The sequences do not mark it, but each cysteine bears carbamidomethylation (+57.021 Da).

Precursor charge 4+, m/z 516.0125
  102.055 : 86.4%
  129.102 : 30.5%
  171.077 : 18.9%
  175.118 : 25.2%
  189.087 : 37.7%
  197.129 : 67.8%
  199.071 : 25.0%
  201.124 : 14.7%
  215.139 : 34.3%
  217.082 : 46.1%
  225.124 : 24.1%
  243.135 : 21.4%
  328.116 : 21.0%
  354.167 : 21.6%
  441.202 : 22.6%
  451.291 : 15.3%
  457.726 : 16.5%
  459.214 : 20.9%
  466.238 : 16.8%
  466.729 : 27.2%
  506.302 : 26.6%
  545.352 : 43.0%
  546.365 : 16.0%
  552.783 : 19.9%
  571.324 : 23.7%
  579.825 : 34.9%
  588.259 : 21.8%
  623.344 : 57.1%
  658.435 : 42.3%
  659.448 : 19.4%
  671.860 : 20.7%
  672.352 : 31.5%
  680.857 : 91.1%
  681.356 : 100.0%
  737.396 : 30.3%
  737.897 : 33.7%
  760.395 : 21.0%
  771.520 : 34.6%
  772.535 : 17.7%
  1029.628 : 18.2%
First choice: EIESEIDSEEELINKKR (prob. 99%)
Molecular formula: C86H145N23O35 | Intensity explained: 74% | Source protein: DNA replication licensing factor MCM6 (MCM6, Q14566) | Position in protein: 755-771 | Species: Homo sapiens | Measured neutral mass: 2060.021 Da | Order not fixed by the main ion series: E1-I2, E3-S4, N14-K16
Peak identities: 102.055 a1, 175.118 y1, 189.087 internal ES-CO, 199.071 internal ES-H2O, 215.139 a2, 217.082 internal ES, 225.124 b2-H2O, 243.135 b2, 354.167 b3-H2O, 441.202 b4-H2O, 459.214 b4, 506.302 y8-H2O^2, 545.352 y4, 571.324 y9-NH3^2, 579.825 y9^2, 588.259 b5, 623.344 y10^2, 658.435 y5, 671.860 y11-H2O^2, 672.352 y11-NH3^2, 680.857 y11^2, 681.356 y11^2 iso1, 737.396 y12^2, 737.897 y12^2 iso1, 771.520 y6

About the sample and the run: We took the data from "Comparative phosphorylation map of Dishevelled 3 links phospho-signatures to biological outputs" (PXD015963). The sample was sourced from Homo sapiens. Sample conditions: strain: HEK293T; material: cells, anti-FLAG immunoprecipitate (DVL3 gel band); genotype: FLAG-DVL3 overexpression; treatment: TTBK2 co-expression; extract: TiO2 phosphopeptide enrichment. Proteolysis: trypsin. Fragmentation was carried out by HCD, with LTQ Orbitrap Elite as the instrument.